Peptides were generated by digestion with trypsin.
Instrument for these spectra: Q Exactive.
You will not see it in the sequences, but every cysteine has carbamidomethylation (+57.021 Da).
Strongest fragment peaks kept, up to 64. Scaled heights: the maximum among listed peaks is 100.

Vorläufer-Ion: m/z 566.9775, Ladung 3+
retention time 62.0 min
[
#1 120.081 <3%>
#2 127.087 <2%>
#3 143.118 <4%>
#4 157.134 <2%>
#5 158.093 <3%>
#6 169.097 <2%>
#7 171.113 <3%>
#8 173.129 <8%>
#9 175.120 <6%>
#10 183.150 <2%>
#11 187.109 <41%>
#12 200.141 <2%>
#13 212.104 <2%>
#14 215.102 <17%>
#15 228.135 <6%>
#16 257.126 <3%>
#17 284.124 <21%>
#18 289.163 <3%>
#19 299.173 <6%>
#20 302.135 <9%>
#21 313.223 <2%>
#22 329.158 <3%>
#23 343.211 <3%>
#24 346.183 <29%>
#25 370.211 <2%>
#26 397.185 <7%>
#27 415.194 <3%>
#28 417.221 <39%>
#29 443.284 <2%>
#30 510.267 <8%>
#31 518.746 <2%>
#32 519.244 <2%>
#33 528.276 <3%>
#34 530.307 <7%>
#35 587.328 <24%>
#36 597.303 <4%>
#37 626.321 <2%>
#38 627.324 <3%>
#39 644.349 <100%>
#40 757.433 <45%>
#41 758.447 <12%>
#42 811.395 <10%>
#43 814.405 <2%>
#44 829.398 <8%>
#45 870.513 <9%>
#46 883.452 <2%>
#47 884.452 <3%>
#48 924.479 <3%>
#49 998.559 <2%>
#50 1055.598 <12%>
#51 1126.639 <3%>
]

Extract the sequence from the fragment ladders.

The uncharged mass of the precursor at m/z 566.9775 (3+) is 1697.911 Da.

In the y series, reading runs from the C-terminus and begins at water plus a proton (19.018):
y1 175.120: +156.102 = R
y 289.163: +114.043 = perhaps N, or G + G
y 346.183: +57.020 = G
y 417.221: +71.038 = A
y 530.307: +113.086 = L/I
y 587.328: +57.021 = G
y 644.349: +57.021 = G
y 757.433: +113.084 = L/I
y 870.513: +113.080 = L/I
y 1055.598: +185.085 = possibly A + N, or G + Q
y 1126.639: +71.041 = A
Subtract the last y ion from the whole peptide (MH+): 572.28 = residues left unassigned

b ladder as read from the N-terminus, with a proton (1.007) as the base:
b2 215.102: +214.095 = possibly D + V
b3 302.135: +87.033 = S

b 302.135 plus y 1126.639 differs from the neutral mass plus two protons by 271.15 = residues left unassigned

Reading, N- to C-terminus: {214.095}S{271.15}A{185.085}LLGGLAG{114.043}R (unresolved stretches are given as masses). L is written for L/I.

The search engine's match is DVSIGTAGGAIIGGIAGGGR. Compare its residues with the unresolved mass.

214.095: DV, 214.095 by calculation
271.15: IGT, 271.153 by calculation
185.085: GGA, 185.080 by calculation
114.043: GG, 114.043 by calculation
Calculated mass 1697.906 Da; observed 1697.911 Da.

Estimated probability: 99%
Peak annotations: 644.349: y_8 | 757.433: y_9 | 187.109: a_2 | 417.221: y_5 | 346.183: y_4 | 587.328: y_7 | 284.124: b_3-H2O | 215.102: b_2 | 1055.598: y_13 | 811.395: b_10-H2O | 302.135: b_3 | 870.513: y_10 | 530.307: y_6 | 299.173: int(GGAI) | 228.135: int(IGG) | 175.120: y_1 | 143.118: int(IG-CO) | 158.093: y_1-NH3 | 329.158: y_4-NH3 | 289.163: y_3 | 1126.639: y_14 | 171.113: int(IG) | 627.324: y_8-NH3 | 257.126: int(AGGA) | 924.479: b_11-H2O | 626.321: b_7-H2O